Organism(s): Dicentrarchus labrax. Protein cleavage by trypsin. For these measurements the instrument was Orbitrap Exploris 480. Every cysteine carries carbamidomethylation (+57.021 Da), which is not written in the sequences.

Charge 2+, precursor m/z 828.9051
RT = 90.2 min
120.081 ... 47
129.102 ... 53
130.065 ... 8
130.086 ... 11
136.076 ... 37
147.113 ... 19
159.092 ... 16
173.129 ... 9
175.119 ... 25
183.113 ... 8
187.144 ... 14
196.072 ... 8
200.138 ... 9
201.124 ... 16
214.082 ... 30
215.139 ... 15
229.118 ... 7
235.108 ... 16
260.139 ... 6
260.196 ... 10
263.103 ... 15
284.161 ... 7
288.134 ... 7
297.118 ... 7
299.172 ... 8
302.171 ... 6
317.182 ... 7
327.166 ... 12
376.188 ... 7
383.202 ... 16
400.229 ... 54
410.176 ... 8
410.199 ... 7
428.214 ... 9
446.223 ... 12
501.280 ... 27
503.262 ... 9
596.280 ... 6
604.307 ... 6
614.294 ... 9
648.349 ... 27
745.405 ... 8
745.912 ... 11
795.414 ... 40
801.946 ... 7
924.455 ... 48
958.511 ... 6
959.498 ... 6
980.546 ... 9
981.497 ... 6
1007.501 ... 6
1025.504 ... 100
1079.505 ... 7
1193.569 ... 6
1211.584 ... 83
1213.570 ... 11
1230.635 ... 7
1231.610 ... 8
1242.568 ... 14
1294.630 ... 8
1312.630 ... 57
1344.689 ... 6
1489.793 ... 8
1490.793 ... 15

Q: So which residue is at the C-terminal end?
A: Arginine, i.e. R.

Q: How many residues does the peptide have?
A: A total of 14 residues.

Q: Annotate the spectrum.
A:
immonium F 120.081
immonium W 159.092
SL-CO internal 173.129
y1 175.119
SL-H2O internal 183.113
LT-CO internal 187.144
SL internal 201.124
b3-H2O 214.082
LT internal 215.139
TW-CO internal 260.139
SLT-H2O internal 284.161
TW internal 288.134
SLT internal 302.171
b4-H2O 327.166
y3-NH3 383.202
y3 400.229
b5-H2O 428.214
b5 446.223
y4 501.280
b6-H2O 614.294
y5 648.349
y6 795.414
y7 924.455
y8-H2O 1007.501
y8 1025.504
y9-H2O 1193.569
y9 1211.584
y10-H2O 1294.630
y10 1312.630

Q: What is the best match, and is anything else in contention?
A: GSSLTWTEFFTPQR, 0.99

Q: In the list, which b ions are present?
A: b5.

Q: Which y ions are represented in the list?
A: y1, y3, y4, y5, y6, y7, y8, y9 and y10.